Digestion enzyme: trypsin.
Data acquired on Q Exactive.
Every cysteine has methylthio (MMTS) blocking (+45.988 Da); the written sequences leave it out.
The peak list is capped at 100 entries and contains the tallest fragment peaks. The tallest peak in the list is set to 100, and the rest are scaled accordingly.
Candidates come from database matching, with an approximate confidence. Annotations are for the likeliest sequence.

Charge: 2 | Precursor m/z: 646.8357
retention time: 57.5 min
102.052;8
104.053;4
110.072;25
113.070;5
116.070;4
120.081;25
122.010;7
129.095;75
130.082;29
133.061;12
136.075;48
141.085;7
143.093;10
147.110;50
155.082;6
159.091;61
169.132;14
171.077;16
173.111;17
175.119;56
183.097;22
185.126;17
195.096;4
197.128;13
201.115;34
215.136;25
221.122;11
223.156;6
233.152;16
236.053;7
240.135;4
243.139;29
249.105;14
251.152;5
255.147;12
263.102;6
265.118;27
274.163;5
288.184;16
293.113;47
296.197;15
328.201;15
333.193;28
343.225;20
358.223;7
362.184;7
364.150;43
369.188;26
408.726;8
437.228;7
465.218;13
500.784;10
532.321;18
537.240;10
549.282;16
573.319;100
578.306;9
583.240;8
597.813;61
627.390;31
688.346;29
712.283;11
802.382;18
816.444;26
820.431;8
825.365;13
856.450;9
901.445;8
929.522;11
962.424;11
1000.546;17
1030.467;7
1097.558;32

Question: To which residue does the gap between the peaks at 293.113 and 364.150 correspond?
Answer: Observed 71.037, residue mass 71.037, matched to alanine (A).

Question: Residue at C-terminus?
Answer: R (arginine).

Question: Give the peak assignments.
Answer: 175.119 [y1] | 573.319 [y5] | 688.346 [y6] | 816.444 [y7] | 408.726 [y7 2+] | 929.522 [y8] | 500.784 [y9 2+] | 293.113 [b2] | 364.150 [b3] | 328.201 [y3-NH3] | 265.118 [a2] | 104.053 [imm M] | 136.075 [imm Y]

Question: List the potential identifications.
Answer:
1. YEALKDPMVAR (confidence 99%)